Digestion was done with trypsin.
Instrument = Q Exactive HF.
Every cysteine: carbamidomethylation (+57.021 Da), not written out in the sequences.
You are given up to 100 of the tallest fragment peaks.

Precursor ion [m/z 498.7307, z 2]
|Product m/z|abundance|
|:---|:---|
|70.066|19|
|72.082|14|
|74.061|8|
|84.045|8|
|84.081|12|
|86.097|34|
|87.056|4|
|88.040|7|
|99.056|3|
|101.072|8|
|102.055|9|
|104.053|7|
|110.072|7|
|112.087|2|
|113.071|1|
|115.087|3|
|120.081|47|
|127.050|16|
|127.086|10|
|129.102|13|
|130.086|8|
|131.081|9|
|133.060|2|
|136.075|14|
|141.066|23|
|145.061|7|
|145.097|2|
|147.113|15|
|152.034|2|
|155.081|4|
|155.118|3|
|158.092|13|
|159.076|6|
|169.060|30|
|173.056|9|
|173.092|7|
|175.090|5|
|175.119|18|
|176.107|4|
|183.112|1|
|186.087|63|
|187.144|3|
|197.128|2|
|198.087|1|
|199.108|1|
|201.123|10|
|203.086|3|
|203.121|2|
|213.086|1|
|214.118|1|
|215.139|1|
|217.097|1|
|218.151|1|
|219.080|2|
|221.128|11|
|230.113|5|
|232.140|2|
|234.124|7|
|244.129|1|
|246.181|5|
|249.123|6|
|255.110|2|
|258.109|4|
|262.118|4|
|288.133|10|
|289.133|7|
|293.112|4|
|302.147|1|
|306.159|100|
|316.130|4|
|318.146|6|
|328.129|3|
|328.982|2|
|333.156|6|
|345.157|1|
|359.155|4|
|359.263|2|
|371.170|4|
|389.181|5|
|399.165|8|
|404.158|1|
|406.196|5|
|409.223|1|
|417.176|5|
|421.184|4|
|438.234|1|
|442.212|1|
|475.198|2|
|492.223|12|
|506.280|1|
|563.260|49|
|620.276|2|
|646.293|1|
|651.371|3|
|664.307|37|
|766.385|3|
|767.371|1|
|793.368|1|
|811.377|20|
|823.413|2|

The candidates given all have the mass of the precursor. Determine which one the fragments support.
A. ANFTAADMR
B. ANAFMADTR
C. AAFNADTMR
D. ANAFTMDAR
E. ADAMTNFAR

ANFTAADMR, option A. The number of matched b and y ions is 10 for A, 4 for B, 2 for C, 5 for D and 2 for E.

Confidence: confident
Identified fragments: 306.16 = y2, 186.09 = b2, 563.26 = y5, 120.08 = immonium F, 664.31 = y6, 169.06 = b2-NH3, 811.38 = y7, 175.12 = y1, 158.09 = a2, 492.22 = y4, 221.13 = internal-FT-CO, 74.06 = immonium T, 173.09 = internal-TA, 289.13 = y2-NH3, 104.05 = immonium M, 234.12 = internal-NF-CO, 88.04 = immonium D, 249.12 = internal-FT, 333.16 = b3, 406.20 = y7++, 417.18 = b4-NH3, 87.06 = immonium N, 316.13 = b3-NH3, 155.08 = internal-TA-H2O, 258.11 = internal-AAD, 262.12 = internal-NF, 359.16 = internal-TAAD, 421.18 = y3, 112.09 = immonium R-NH3, 475.20 = y4-NH3, 145.10 = internal-TA-CO, 404.16 = y3-NH3, 244.13 = internal-TAA, 793.37 = y7-H2O, 646.29 = y6-H2O